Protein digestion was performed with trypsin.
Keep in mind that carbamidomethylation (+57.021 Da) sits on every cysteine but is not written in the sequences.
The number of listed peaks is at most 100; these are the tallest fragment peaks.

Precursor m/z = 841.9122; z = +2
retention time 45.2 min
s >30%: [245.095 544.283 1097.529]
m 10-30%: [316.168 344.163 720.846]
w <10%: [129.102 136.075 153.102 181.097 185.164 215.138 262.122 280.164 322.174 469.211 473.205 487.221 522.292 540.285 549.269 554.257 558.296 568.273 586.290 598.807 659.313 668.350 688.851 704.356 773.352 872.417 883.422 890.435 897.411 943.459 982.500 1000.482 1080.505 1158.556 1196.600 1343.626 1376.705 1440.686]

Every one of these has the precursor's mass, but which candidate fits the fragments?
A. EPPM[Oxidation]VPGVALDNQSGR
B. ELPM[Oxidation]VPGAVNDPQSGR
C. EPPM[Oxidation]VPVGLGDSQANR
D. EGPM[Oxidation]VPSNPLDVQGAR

Answer: B, ELPM[Oxidation]VPGAVNDPQSGR. How many b and y ions does each candidate match? 0 for A, 15 for B, 0 for C and 0 for D.

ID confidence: secure, 99%
Annotation: 1097.53 y11, 544.28 y5, 245.10 internal PM[Oxidation], 344.16 internal PM[Oxidation]V, 720.85 y14^2, 1196.60 y12, 549.27 y11^2, 469.21 b4-H2O, 872.42 y8, 1000.48 y10, 773.35 y7, 554.26 internal PGAVND, 586.29 b5, 688.85 y14-CH4SO^2, 322.17 b3-H2O, 1080.51 y11-NH3, 598.81 y12^2, 215.14 a2, 487.22 b4, 558.30 a5, 568.27 b5-H2O, 943.46 y9, 659.31 y6, 1343.63 y13, 1440.69 y14, 522.29 b5-CH4SO